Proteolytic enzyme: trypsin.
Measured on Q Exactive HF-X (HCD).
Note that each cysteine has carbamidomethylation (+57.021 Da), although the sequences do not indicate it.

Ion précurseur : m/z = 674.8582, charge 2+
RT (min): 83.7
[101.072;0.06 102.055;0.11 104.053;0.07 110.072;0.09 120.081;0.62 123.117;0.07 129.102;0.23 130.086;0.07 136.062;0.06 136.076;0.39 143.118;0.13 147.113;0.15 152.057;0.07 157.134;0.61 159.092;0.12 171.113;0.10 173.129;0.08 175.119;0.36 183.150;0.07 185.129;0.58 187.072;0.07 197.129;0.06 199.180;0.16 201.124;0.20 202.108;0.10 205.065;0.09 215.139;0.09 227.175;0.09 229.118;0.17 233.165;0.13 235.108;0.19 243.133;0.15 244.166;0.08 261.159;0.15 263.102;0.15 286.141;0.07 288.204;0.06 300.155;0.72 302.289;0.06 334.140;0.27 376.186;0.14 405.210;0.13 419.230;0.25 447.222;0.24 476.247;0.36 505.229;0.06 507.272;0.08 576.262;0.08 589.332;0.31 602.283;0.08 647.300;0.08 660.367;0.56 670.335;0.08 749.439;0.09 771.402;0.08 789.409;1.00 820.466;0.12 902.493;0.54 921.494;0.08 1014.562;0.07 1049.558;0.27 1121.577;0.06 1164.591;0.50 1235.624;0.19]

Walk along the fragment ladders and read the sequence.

Charge 2+ and m/z 674.8582 put the neutral mass of the precursor at 1347.702 Da.

y ladder as read from the C-terminus, with water plus a proton (19.018) as the base:
y1 175.119: +156.101 = R
y3 405.210: +230.091 = a gap, perhaps E + T, or M + V
y4 476.247: +71.037 = A
y5 589.332: +113.085 = L/I
y6 660.367: +71.035 = A
y7 789.409: +129.042 = E
y8 902.493: +113.084 = L/I
y9 1049.558: +147.065 = F
y10 1164.591: +115.033 = D
y11 1235.624: +71.033 = A
What remains between the final y ion and the whole peptide (MH+)? 113.09 = L/I

Beginning at a proton (1.007), read the b ions from the N-terminus:
b2 185.129: +184.122 = a gap, perhaps A + L/I
b3 300.155: +115.026 = D
b4 447.222: +147.067 = F

Result: LADFLEALA<230.091>R, incomplete where a mass is shown. I and L are not distinguished.

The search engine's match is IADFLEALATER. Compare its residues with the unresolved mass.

230.091: TE, 230.090 by calculation
Peptide mass: 1347.703 Da (calculated).

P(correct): 0.99
Ions assigned: 102.06 [immonium E]; 120.08 [immonium F]; 157.13 [a2]; 175.12 [y1]; 185.13 [b2]; 187.07 [internal-AD]; 215.14 [internal-LE-CO]; 233.17 [internal-FL-CO]; 235.11 [internal-DF-CO]; 243.13 [internal-LE]; 261.16 [internal-FL]; 263.10 [internal-DF]; 300.16 [b3]; 334.14 [internal-ADF]; 376.19 [internal-DFL]; 405.21 [y3]; 419.23 [a4]; 447.22 [b4]; 476.25 [y4]; 505.23 [internal-DFLE]; 589.33 [y5]; 660.37 [y6]; 771.40 [y7-H2O]; 789.41 [y7]; 902.49 [y8]; 1049.56 [y9]; 1164.59 [y10]; 1235.62 [y11]